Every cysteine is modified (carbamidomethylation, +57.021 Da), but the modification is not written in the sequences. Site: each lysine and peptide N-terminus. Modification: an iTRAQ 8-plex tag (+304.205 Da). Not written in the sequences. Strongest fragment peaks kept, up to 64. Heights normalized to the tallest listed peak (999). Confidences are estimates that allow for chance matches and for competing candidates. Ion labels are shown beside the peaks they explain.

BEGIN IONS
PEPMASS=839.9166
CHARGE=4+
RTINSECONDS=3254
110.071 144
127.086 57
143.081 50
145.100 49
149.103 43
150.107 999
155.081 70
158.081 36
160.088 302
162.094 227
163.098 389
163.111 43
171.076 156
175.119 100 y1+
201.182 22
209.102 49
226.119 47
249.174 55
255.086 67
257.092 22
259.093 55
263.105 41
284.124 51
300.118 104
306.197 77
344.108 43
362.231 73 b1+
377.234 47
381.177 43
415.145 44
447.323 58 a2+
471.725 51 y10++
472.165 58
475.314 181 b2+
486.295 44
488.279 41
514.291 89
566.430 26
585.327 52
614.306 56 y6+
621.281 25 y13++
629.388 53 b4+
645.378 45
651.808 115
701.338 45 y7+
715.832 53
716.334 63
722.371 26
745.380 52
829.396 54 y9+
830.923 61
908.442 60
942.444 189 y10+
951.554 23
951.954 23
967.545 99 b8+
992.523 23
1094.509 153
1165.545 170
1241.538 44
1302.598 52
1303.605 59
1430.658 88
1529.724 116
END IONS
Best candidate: GLPGPP(ox)GAPGPQGFQGPPGEP(ox)GEP(ox)GASGPMGPR, probability 15%; alternatively GLPGPPGAP(ox)GPQGFQGPPGEP(ox)GEP(ox)GASGPMGPR, probability 10%; alternatively GLPGPPGAPGPQGFQGPP(ox)GEP(ox)GEP(ox)GASGPMGPR, probability 5%; alternatively GLP(ox)GPPGAPGPQGFQGPPGEP(ox)GEP(ox)GASGPMGPR, probability 5%; alternatively other, probability 65%
Same sequence; the site is what is uncertain.

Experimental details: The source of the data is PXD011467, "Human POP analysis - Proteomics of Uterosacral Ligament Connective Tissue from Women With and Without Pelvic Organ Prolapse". The sample was prepared from Homo sapiens. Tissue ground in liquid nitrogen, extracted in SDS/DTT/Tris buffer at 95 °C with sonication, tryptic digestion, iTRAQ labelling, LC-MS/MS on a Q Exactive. Proteolysis was carried out with trypsin. Data were collected on Q Exactive.